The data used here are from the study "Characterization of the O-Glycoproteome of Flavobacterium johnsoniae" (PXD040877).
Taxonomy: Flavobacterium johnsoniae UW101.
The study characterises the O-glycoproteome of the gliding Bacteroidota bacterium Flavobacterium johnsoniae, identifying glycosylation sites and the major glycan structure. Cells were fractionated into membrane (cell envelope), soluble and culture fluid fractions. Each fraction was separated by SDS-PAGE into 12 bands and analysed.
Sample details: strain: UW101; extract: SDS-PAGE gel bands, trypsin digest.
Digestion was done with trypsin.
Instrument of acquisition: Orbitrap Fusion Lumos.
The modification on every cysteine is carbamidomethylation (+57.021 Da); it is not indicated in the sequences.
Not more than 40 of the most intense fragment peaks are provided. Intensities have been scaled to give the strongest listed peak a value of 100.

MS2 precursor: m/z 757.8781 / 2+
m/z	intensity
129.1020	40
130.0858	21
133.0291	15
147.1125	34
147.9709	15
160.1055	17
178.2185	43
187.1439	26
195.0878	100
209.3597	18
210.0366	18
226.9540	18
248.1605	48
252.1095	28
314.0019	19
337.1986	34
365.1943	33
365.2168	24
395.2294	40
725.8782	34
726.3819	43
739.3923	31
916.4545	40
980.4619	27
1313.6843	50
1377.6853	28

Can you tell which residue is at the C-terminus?
Lysine (K)

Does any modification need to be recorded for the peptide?
Yes, modified as follows: oxidation on M9.

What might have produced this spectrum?
HGGLGLGFM(ox)SFFTK
How sure: 99%

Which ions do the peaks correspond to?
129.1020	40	y1-18
130.0858	21	y1-17
133.0291	15	n/a
147.1125	34	y1
147.9709	15	n/a
160.1055	17	n/a
178.2185	43	n/a
187.1439	26	n/a
195.0878	100	b2
209.3597	18	n/a
210.0366	18	n/a
226.9540	18	n/a
248.1605	48	y2
252.1095	28	b3
314.0019	19	n/a
337.1986	34	a4
365.1943	33	b4
365.2168	24	n/a
395.2294	40	y3
725.8782	34	precursor-64^2
726.3819	43	precursor-64^2 M+1
739.3923	31	b8
916.4545	40	y8-64
980.4619	27	y8
1313.6843	50	y13-64
1377.6853	28	y13